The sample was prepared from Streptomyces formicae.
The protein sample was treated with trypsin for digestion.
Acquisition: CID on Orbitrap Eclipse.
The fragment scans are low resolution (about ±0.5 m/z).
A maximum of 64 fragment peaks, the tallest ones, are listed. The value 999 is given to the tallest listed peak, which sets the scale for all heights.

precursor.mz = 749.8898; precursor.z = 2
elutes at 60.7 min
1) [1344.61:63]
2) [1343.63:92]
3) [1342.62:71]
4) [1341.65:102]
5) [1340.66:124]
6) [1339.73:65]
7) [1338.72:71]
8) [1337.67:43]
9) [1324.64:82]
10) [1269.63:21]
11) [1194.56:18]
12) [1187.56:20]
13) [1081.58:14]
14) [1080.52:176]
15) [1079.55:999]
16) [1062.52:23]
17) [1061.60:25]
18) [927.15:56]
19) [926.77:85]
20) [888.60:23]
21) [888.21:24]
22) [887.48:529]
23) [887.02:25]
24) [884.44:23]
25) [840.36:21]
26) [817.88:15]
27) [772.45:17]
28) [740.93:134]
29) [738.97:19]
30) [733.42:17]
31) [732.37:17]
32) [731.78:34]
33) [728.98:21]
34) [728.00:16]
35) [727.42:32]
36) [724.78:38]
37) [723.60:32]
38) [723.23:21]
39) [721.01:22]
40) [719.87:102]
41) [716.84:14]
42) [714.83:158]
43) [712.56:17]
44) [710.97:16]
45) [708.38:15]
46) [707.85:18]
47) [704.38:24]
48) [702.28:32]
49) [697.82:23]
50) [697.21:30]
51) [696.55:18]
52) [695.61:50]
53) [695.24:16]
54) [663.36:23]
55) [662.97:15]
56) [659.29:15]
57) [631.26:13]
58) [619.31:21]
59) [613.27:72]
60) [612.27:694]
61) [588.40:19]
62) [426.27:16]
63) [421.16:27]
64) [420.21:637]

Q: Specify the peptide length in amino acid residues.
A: Its length is 11 residues.

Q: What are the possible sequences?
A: [TMTpro]-DPAALDWGGHR (confidence 99%)

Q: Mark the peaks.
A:
| m/z | ion |
|---|---|
| 612.27 | y_5 |
| 727.42 | y_6 |
| 840.36 | y_7 |
| 1079.55 | y_10 |
| 420.21 | b_1 |
| 772.45 | b_5 |
| 887.48 | b_6 |
| 1187.56 | b_9 |
| 1324.64 | b_10 |
| 1061.60 | y_10-H2O |
| 740.93 | parent-H2O^2 |
| 421.16 | b_1 isotope |
| 613.27 | y_5 isotope |
| 1080.52 | y_10 isotope |

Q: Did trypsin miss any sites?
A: Count: 0.

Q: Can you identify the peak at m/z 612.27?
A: The m/z 612.27 peak is y_5, meaning the last 5 residues (WGGHR), charge 1+.

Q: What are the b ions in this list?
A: b1, b5, b6, b9 and b10.